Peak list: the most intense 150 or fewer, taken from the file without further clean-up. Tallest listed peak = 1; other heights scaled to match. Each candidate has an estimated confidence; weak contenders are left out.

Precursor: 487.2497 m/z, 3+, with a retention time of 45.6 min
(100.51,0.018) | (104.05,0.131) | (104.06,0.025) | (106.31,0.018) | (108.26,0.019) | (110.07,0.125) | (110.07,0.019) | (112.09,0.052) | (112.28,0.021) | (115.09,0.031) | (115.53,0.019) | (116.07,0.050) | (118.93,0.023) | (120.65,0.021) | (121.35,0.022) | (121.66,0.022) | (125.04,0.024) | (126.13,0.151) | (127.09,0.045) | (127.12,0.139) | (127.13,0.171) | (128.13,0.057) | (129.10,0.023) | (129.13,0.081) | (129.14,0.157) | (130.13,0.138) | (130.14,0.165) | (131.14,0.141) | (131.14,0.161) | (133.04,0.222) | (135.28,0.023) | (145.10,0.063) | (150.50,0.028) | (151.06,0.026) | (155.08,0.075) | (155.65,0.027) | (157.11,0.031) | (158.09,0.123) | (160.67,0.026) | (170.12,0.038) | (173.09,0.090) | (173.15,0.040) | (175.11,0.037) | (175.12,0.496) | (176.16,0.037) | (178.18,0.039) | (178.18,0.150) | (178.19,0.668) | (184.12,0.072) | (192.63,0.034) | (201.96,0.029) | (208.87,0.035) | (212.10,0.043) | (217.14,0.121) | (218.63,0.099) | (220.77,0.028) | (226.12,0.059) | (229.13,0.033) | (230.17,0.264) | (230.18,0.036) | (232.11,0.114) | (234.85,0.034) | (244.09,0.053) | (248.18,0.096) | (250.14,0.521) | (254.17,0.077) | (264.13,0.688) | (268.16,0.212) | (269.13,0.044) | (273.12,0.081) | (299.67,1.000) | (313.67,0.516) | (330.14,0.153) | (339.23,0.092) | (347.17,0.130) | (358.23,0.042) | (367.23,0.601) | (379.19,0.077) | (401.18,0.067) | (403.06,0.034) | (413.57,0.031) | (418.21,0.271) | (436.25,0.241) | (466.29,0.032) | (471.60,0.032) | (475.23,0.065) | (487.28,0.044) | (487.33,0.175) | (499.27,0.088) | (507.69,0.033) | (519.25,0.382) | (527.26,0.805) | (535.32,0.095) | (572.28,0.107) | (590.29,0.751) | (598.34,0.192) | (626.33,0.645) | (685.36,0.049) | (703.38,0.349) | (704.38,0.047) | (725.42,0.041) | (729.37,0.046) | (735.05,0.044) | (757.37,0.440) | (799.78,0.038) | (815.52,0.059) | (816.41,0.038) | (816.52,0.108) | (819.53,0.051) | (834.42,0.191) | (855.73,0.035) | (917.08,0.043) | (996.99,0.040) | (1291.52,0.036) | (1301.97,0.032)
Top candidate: (tmt)-HC(cam)VMIATAGDR
P(correct): 0.99
Modified residues: a TMT 6/10/11-plex tag on the N-terminus and carbamidomethylation on C2
Calculated monoisotopic mass: 1458.7274 Da
Intensity explained: 64%
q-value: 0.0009
Taxon: Homo sapiens
Neutral mass: 1458.727 Da
Order not shown by the fragments: G9-D10
Assigned peaks: 104.05 M immonium, 110.07 H immonium, 112.09 R-NH3 immonium, 126.13 reporter ion, 127.12 reporter ion, 127.13 reporter ion, 128.13 reporter ion, 129.13 reporter ion, 129.14 reporter ion, 130.13 reporter ion, 130.14 reporter ion, 131.14 reporter ion, 131.14 reporter ion, 133.04 C(cam) immonium, 145.10 int AT-CO, 155.08 int AT-H2O, 157.11 y1-H2O, 158.09 y1-NH3, 173.09 int AT, 175.12 y1, 184.12 b1^2, 230.17 tag ion, 244.09 int AGD, 264.13 b2^2, 273.12 y2-NH3, 313.67 b3^2, 330.14 y3-NH3, 339.23 a1, 347.17 y3, 367.23 b1, 379.19 b4^2, 401.18 y4-NH3, 418.21 y4, 499.27 a2, 519.25 y5, 527.26 b2, 572.28 y6-H2O, 590.29 y6, 598.34 a3, 626.33 b3, 685.36 y7-H2O, 703.38 y7, 704.38 y7 iso1, 729.37 a4, 757.37 b4, 816.41 y8-H2O, 834.42 y8

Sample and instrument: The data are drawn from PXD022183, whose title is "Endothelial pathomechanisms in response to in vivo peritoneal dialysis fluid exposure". This sample is of Homo sapiens origin. The protein sample was treated with trypsin for digestion. Instrument: Q Exactive; fragmentation: HCD.